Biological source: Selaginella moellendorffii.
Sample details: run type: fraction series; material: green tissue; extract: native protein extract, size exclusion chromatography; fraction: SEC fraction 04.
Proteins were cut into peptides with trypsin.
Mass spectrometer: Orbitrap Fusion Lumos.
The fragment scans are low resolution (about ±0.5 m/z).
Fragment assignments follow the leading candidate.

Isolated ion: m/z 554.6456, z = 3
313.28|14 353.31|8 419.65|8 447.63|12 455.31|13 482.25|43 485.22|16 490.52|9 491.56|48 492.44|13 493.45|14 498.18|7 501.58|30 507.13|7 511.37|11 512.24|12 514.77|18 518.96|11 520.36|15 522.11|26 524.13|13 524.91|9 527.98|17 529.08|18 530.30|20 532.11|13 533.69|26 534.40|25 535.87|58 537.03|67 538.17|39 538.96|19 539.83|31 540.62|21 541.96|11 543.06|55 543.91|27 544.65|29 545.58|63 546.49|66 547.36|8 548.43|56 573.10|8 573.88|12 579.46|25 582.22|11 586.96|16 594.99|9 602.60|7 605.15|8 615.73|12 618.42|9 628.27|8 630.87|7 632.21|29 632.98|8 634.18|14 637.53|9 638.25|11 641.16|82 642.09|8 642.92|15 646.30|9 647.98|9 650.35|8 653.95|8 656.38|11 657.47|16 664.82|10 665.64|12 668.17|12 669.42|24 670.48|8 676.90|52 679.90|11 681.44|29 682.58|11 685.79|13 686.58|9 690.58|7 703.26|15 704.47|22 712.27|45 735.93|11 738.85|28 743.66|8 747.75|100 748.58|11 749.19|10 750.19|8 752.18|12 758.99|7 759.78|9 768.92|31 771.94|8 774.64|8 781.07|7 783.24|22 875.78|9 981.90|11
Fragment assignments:
485.22	y4
491.56	y9^2
545.58	b12^2
641.16	y12^2
669.42	y6
670.48	y6 isotope
681.44	b8
682.58	b8 isotope
712.27	y14^2
747.75	y15^2
Interpretation: PAAAAPSDPSKPSKPLK, probability 0.90
Mods: none; Monoisotopic mass: 1660.9148 Da; Precursor error: +0.1 ppm; Share of listed intensity explained: 22%; Bonds covered: 7 of 16; Measured neutral mass: 1660.915 Da; Residues whose order the peaks leave open: P1-A2, P6-D8, P9-K11, K14-K17